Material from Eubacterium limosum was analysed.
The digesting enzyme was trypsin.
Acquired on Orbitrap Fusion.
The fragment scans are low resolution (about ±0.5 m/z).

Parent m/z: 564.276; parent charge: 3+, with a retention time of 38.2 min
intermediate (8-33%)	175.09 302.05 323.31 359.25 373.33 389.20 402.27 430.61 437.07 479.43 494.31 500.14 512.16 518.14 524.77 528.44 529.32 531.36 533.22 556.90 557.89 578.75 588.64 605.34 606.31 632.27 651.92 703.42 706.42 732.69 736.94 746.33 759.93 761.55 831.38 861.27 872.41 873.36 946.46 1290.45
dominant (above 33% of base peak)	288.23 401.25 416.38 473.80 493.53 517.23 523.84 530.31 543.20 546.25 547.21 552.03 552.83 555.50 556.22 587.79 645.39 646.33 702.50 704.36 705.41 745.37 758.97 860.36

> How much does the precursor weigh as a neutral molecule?
(m/z − 1.00728) × 3 = 1689.806 Da.

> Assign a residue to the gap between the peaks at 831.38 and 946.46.
The spacing of 115.08 matches aspartate (D), whose residue mass is 115.03.

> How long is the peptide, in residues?
14 residues.

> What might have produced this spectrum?
SMGLQDIDWDEIIR
Confidence in the match: 0.99
Could also be: none

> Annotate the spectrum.
175.09 is y1 | 288.23 is y2 | 323.31 is y5 2+ | 373.33 is b7 2+ | 389.20 is b4 | 401.25 is y3 | 402.27 is y3 M+1 | 416.38 is y6 2+ | 430.61 is b8 2+ | 473.80 is y7 2+ | 500.14 is b5-NH3 | 517.23 is b5 | 518.14 is b5 M+1 | 523.84 is b9 2+ | 530.31 is y4 | 531.36 is y4 M+1 | 578.75 is y9-H2O 2+ | 587.79 is y9 2+ | 632.27 is b6 | 645.39 is y5 | 646.33 is y5 M+1 | 651.92 is y10 2+ | 702.50 is b12 2+ | 736.94 is y12 2+ | 745.37 is b7 | 746.33 is b7 M+1 | 758.97 is b13 2+ | 831.38 is y6 | 860.36 is b8 | 861.27 is b8 M+1 | 946.46 is y7 | 1290.45 is b11

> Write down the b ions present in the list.
b4, b5, b6, b7, b8, b9, b11, b12 and b13.

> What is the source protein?
Indolepyruvate oxidoreductase subunit beta (B2M23_17050, A0AAC9W4G2), residues 155 to 168.

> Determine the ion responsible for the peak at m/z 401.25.
The identity of the m/z 401.25 peak is y3: the last 3 residues (IIR), charge 1+.

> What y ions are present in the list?
y1, y2, y3, y4, y5, y6, y7, y9, y10 and y12.